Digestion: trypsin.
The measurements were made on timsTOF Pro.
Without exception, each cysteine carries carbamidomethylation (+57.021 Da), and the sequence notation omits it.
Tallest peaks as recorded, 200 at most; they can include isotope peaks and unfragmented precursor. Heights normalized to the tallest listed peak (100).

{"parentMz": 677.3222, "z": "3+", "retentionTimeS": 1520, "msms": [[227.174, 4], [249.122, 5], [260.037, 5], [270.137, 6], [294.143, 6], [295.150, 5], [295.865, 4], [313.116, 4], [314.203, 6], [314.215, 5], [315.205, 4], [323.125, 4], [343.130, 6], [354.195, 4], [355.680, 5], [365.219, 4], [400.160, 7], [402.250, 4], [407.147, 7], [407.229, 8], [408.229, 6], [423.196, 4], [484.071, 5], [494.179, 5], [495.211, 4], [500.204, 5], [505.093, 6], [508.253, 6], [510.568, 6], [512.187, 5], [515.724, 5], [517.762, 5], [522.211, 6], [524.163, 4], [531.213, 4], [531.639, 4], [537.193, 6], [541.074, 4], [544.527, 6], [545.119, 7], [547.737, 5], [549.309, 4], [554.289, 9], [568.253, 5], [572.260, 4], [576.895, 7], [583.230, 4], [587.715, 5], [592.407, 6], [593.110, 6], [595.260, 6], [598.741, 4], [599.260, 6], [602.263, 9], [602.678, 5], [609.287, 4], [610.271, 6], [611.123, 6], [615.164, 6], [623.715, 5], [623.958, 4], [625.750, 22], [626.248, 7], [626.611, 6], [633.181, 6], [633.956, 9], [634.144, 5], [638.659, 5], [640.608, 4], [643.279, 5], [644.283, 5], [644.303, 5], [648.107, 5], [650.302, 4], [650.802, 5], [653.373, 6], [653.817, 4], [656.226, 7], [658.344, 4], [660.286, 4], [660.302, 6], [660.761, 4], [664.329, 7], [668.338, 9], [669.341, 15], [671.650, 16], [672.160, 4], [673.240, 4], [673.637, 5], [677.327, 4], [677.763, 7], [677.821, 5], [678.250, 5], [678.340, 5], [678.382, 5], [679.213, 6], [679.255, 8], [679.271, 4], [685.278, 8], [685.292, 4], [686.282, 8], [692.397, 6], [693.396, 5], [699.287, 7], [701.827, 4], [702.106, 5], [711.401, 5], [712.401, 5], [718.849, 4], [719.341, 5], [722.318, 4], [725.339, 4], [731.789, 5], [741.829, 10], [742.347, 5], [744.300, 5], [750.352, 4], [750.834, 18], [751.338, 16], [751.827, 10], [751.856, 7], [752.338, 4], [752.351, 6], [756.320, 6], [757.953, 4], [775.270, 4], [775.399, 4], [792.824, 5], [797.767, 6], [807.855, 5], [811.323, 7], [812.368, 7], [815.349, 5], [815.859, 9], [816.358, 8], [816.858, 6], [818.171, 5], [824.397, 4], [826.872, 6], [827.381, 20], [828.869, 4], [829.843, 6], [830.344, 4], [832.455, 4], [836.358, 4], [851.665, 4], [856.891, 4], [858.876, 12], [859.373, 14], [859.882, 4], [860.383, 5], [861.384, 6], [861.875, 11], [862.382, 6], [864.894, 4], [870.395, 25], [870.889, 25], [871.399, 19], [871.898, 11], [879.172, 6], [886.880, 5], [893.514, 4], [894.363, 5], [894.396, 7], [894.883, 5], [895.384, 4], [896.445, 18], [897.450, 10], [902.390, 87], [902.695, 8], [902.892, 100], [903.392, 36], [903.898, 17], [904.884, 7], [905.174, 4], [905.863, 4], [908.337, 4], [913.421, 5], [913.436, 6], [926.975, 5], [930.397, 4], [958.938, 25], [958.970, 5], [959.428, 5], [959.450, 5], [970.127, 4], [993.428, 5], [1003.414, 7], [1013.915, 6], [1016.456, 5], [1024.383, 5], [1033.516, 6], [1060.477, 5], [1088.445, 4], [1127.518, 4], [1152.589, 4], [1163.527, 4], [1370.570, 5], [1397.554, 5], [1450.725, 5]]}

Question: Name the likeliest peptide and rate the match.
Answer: {"LLSSEGGSHEHDINFLM(+15.99)K": "99%"}

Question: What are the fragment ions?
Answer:
902.89: y16++ isotope
902.39: y16++
903.39: y16++ 2nd isotope
870.89: y16-CH4SO++ isotope
958.94: y17++
870.40: y16-CH4SO++
750.83: y13++
896.45: y7+
903.90: y16++ 3rd isotope
751.34: y13++ isotope
671.65: parent-NH3+++
859.37: y15++ isotope
858.88: y15++
897.45: y7+ isotope
741.83: y13-H2O++
668.34: y5+
554.29: y4+
407.23: y3+
812.37: b15++
294.14: y2+
1033.52: y8+
508.25: y8-H2O++
826.87: y15-CH4SO++
314.20: b3+
815.35: y14++
650.80: y10++ isotope
860.38: y15++ 3rd isotope
227.17: b2+
650.30: y10++
495.21: int(EHDI)
859.88: y15++ 2nd isotope
722.32: y12++

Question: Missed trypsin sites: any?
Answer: Missed cleavages: none.

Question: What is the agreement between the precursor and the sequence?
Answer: With a calculated m/z of 677.3264, the error comes to -6.3 ppm.

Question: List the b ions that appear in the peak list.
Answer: b2, b3 and b15.